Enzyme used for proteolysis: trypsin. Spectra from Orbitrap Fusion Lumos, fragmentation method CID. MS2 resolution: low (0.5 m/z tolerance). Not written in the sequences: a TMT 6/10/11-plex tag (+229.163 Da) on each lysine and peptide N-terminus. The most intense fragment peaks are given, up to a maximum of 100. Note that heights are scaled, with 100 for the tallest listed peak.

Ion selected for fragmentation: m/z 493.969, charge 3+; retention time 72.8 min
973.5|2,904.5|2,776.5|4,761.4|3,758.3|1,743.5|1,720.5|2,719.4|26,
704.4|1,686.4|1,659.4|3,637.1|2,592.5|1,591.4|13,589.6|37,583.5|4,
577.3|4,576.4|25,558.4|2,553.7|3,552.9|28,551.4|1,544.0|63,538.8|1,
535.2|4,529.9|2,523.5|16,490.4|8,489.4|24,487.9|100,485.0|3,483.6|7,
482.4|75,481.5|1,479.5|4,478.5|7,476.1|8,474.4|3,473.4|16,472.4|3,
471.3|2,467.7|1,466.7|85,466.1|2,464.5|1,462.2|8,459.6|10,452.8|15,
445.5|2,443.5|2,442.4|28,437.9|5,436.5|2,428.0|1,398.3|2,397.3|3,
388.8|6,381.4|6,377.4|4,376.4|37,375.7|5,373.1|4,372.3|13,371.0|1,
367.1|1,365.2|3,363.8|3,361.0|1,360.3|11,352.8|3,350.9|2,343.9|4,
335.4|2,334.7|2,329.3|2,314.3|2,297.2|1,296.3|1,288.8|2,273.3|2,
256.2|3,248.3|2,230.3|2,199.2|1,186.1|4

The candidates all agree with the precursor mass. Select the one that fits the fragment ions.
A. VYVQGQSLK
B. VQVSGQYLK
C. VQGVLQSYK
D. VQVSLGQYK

A
Series b and y, matched ions: 14 for A, 4 for B, 5 for C and 4 for D.

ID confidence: 99%
Assigned peaks: 329.3 b1, 352.8 y4^2, 360.3 b4^2, 372.3 y5-H2O^2, 376.4 y1, 377.4 y1 M+1, 381.4 y5^2, 388.8 b5^2, 445.5 y6^2, 452.8 b6^2, 489.4 y2, 490.4 y2 M+1, 544.0 b8-H2O^2, 552.9 b8^2, 558.4 y3-H2O, 576.4 y3, 577.3 y3 M+1, 591.4 b3, 592.5 b3 M+1, 719.4 b4, 720.5 b4 M+1, 776.5 b5